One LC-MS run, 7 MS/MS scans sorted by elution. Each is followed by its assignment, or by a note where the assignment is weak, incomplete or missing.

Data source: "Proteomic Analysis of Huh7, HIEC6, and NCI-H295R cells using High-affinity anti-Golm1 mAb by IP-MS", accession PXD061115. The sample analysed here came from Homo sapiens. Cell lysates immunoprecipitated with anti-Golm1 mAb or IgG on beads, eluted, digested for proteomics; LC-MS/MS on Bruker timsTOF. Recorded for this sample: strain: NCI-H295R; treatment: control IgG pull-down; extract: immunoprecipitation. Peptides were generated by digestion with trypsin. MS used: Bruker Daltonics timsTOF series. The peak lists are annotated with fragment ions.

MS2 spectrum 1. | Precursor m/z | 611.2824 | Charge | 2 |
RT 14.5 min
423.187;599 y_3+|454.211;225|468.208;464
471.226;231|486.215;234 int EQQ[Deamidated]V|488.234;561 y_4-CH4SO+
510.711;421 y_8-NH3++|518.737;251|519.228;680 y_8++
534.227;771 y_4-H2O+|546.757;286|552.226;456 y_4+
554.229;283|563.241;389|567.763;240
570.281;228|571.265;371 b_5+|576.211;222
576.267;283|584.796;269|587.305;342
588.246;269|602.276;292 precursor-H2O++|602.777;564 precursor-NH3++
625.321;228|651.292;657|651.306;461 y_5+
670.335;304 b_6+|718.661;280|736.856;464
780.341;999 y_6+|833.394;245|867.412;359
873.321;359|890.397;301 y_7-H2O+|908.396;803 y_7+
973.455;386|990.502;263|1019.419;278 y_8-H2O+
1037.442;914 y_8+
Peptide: ALEQQ[Deamidated]VEEM[Oxidation]K
Match probability: 95%
Modified residues: deamidation on Q5 and oxidation on M9
Formula: C50H84N12O21S
Intensity explained: 55%
Organism: Homo sapiens
Precursor neutral mass: 1220.550 Da
Order not fixed by the main ion series: A1-L2, E8-K10

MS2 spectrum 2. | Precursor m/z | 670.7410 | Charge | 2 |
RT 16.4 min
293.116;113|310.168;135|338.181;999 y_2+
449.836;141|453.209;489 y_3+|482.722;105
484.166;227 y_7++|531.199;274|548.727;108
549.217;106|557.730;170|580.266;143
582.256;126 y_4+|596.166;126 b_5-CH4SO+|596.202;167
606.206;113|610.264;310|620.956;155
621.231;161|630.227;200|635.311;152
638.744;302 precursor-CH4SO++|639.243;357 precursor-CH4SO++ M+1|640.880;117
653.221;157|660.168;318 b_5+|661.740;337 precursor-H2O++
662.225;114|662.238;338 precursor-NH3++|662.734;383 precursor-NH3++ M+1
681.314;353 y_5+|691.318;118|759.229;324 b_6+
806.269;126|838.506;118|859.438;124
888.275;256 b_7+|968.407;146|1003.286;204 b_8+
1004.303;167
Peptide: NMQDM[Oxidation]VEDYR plus an aluminium ion in place of three protons (+23.958 Da), site not determined
Match probability: 75%
Other possibilities: NM[Oxidation]QDMVEDYR plus an aluminium ion in place of three protons (+23.958 Da), site not determined (prob. 10%)
Organism: Homo sapiens
Precursor neutral mass: 1339.467 Da

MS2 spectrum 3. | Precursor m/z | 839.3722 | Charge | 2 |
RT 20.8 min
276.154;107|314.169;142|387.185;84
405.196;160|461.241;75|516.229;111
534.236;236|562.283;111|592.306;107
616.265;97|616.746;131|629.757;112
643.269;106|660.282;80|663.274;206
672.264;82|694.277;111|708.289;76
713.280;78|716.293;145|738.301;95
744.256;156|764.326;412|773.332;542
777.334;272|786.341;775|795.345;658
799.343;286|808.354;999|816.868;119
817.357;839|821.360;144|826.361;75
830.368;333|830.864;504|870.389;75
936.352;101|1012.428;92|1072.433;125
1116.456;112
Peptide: unassigned
Precursor neutral mass: 1676.730 Da

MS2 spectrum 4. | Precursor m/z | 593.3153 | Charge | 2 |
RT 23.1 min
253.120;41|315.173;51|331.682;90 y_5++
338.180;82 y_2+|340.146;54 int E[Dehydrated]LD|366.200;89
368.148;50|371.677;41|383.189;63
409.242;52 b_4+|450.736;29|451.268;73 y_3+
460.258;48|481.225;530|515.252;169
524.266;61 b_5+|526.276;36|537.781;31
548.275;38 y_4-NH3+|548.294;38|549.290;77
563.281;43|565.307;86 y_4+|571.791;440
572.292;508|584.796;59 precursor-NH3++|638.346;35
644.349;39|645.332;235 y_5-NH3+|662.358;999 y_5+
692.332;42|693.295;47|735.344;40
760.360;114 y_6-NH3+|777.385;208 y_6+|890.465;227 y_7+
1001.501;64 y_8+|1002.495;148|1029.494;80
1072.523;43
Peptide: ALE[Dehydrated]LDPNLYR
Match probability: 85%
Modified residues: dehydration on E3
Formula: C54H84N14O16
Intensity explained: 47%
Precursor neutral mass: 1184.616 Da
Order not fixed by the main ion series: A1-L2, Y9-R10

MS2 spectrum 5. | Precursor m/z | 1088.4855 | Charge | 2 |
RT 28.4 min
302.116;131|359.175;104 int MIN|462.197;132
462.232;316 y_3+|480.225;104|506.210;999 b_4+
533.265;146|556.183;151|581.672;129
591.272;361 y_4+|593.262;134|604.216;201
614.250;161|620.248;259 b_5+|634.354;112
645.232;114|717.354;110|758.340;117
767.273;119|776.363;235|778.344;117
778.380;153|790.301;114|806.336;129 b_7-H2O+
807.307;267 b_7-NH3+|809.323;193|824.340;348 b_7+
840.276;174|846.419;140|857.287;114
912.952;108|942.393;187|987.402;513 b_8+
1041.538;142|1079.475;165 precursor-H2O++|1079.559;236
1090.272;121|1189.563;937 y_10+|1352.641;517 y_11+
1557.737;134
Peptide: TC[Carbamidomethyl]MINGFYPSDISVEWEK
Match probability: 90%
Modified residues: carbamidomethylation on C2
Formula: C97H142N22O31S2
Intensity explained: 55%
Precursor neutral mass: 2174.956 Da
Order not fixed by the main ion series: T1-I4, G6-F7, P9-V14, W16-K18

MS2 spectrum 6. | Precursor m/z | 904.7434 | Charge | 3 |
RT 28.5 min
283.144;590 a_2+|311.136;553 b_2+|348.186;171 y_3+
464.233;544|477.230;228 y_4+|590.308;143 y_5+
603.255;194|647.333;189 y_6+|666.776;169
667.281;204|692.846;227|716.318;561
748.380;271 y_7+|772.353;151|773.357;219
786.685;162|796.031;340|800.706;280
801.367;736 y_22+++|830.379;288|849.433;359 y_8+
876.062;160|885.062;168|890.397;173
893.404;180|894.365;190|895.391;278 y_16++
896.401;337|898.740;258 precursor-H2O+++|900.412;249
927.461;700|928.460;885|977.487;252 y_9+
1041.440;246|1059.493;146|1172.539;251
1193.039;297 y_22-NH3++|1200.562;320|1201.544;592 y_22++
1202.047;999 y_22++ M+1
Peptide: YFPDVTVTWEVDGTTQTTGIENSK and an aluminium ion in place of three protons (+23.958 Da), position not fixed by the fragments
Match probability: 40%
Precursor neutral mass: 2711.208 Da

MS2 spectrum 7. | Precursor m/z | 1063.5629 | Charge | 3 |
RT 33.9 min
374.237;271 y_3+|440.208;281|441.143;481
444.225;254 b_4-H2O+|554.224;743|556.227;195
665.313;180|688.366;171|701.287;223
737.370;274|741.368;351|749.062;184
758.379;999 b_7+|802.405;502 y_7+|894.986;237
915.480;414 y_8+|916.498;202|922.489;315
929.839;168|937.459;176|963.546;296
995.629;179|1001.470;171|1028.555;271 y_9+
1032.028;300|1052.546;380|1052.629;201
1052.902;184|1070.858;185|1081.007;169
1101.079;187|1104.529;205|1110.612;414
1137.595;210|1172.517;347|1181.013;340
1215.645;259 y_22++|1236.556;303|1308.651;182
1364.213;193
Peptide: FQSVPAQPGQTSPLLQYFGILLDQGQLNK as its M+1 isotope
Match probability: 60%
Precursor neutral mass: 3187.667 Da (M+1 peak)